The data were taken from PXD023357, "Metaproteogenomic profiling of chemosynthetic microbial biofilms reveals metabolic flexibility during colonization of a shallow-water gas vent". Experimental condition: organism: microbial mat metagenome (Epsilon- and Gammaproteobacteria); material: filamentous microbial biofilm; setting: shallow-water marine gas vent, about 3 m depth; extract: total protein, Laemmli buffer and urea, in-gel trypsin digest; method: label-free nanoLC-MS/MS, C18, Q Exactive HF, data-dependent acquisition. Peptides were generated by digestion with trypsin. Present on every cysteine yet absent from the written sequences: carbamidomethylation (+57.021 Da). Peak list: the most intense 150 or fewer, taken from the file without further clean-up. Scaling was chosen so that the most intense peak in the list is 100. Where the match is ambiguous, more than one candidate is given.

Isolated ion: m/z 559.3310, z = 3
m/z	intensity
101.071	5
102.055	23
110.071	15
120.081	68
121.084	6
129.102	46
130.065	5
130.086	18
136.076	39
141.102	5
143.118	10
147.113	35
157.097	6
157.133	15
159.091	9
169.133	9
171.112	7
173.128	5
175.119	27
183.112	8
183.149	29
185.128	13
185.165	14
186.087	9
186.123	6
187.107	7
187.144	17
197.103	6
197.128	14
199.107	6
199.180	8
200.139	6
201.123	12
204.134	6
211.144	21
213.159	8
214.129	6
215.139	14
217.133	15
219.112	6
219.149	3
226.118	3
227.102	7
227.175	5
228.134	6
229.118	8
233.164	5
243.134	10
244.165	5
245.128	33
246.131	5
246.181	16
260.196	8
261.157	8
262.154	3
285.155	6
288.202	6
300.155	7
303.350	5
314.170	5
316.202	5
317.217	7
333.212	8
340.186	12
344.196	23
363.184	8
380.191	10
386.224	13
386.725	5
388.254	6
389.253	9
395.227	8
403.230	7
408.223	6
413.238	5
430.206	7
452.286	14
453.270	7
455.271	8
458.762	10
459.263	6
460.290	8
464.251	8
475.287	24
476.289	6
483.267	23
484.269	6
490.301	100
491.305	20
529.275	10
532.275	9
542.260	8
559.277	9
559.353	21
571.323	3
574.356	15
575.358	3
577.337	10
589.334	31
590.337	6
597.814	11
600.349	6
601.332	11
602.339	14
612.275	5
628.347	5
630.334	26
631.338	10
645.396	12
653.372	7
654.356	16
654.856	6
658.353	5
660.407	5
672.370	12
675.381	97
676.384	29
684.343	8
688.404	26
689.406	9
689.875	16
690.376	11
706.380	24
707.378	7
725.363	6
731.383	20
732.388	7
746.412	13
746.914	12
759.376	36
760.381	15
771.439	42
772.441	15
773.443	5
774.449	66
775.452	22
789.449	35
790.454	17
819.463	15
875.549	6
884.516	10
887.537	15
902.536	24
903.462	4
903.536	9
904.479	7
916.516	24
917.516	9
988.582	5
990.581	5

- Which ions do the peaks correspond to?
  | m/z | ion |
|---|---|
| 490.301 | y4 |
| 675.381 | y6 |
| 120.081 | immonium F |
| 774.449 | y7 |
| 129.102 | y1-H2O |
| 771.439 | b7-H2O |
| 789.449 | b7 |
| 147.113 | y1 |
| 676.384 | y6+i |
| 688.404 | b6 |
| 902.536 | b8 |
| 102.055 | immonium E |
| 344.196 | internal PFV |
| 775.452 | y7+i |
| 491.305 | y4+i |
| 130.086 | y1-NH3 |
| 790.454 | b7+i |
| 246.181 | y2 |
| 887.537 | y8 |
| 772.441 | b7-H2O+i |
| 197.128 | y3^2 |
| 386.224 | b7-H2O^2 |
| 601.332 | y5-NH3 |
| 884.516 | b8-H2O |
| 903.536 | b8+i |
| 689.406 | b6+i |
| 389.253 | b3 |
| 395.227 | b7^2 |
| 430.206 | internal GQPF |
| 300.155 | internal LGE |
| 285.155 | internal VGQ |
| 186.123 | b3-H2O^2 |
| 121.084 | immonium F+i |
| 386.725 | b7-H2O^2+i |
| 101.071 | immonium Q |
| 413.238 | internal LGEI |
| 658.353 | y6-NH3 |
| 660.407 | a6 |
| 988.582 | y9 |
| 773.443 | b7-H2O+2i |

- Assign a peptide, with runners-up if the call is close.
  KFLGEITLVGQPFVK, probability 0.99